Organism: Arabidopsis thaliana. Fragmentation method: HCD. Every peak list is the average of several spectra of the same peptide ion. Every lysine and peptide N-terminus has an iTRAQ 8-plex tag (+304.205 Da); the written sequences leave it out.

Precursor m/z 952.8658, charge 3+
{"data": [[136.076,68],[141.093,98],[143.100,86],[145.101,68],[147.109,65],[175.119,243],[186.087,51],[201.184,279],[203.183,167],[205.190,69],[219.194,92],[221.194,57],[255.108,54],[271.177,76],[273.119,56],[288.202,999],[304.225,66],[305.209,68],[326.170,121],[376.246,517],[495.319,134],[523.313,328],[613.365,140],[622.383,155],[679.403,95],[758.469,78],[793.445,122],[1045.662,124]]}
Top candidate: AFVGNTIGQANGVYDKPLDLR
Posterior probability: 90%
Modified residues: only the fixed ones
Formula: C114[13C]14H206N34[15N]2O37
Monoisotopic mass: 2855.5755 Da
Share of listed intensity explained: 77%
Backbone bonds with an ion: 9 of 20
Protein match: Thylakoid lumenal 17.4 kDa protein, chloroplastic (TL17, P81760)
Residues: 95-115
Species: Arabidopsis thaliana
Residues the ladder does not order: T6-D15, P17-D19
Interpreted peaks: {"y1+": 175.119, "y2+": 288.202, "y5+": 613.365, "y6+": 1045.662, "b1+": 376.246, "b2+": 523.313, "b3+": 622.383, "b4+": 679.403, "b5+": 793.445, "y2-NH3+": 271.177, "a2+": 495.319, "int GQ": 186.087, "int GNT-H2O": 255.108, "int GNT": 273.119, "int PLD": 326.170, "int DKPL": 758.469, "immonium Y": 136.076, "intact tag": 305.209}